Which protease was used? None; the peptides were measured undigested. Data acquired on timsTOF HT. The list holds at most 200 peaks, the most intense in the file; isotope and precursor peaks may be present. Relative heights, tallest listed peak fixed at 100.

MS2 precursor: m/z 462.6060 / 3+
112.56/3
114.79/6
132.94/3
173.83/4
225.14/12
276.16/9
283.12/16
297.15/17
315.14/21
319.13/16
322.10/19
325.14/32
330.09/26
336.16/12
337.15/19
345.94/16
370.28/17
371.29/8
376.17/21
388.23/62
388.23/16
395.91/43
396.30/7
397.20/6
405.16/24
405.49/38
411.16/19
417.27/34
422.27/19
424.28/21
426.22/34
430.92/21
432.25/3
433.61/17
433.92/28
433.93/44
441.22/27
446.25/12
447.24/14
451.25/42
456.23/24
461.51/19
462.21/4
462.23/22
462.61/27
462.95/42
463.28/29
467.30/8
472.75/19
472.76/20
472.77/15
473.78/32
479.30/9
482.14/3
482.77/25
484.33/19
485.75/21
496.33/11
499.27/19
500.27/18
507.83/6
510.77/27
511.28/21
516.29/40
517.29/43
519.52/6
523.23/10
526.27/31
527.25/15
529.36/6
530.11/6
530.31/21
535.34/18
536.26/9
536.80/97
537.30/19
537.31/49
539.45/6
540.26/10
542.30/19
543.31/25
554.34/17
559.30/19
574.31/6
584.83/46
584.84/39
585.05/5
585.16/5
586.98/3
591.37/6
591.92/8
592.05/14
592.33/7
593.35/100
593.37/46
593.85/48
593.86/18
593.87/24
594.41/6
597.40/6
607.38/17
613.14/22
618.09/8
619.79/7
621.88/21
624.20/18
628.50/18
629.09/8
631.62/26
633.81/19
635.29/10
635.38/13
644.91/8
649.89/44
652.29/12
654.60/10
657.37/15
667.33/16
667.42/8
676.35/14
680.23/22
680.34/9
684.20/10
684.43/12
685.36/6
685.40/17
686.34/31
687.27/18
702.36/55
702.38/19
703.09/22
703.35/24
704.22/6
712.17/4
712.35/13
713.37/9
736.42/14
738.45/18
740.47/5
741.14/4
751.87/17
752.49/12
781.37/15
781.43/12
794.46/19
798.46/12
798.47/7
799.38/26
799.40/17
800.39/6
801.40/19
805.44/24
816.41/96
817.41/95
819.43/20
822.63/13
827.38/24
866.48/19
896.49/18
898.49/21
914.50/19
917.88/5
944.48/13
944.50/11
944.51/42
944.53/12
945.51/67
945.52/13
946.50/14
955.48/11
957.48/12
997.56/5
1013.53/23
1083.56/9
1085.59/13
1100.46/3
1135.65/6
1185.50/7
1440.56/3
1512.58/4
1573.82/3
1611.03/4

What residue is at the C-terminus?
R (arginine).

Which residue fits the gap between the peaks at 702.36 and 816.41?
Gap 114.05: asparagine (N), residue mass 114.04.

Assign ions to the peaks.
388.23 -> y3 +NVR, 516.29 -> y4 +Q, 702.36 -> y5 +W, 816.41 -> y6 +N, 944.51 -> y7 +K, 472.75 -> y7++, 536.80 -> y8++ +K, 593.35 -> y9++ +L, 649.89 -> y10++ +L, 684.43 -> b6, 499.27 -> y4-NH3, 799.38 -> y6-NH3, 584.83 -> y9-NH3++, 667.42 -> b6-NH3, 462.61 -> prec+++, 370.28 -> int. LKK, 371.29 -> int. LKK isotope, 537.30 -> y8++ isotope, 537.31 -> y8++ isotope, 593.85 -> y9++ isotope, 817.41 -> y6 isotope

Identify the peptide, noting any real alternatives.
SLLKKNWQNVR
ID confidence: secure

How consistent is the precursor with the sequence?
The calculated value is m/z 462.6052, and the resulting error is +1.6 ppm.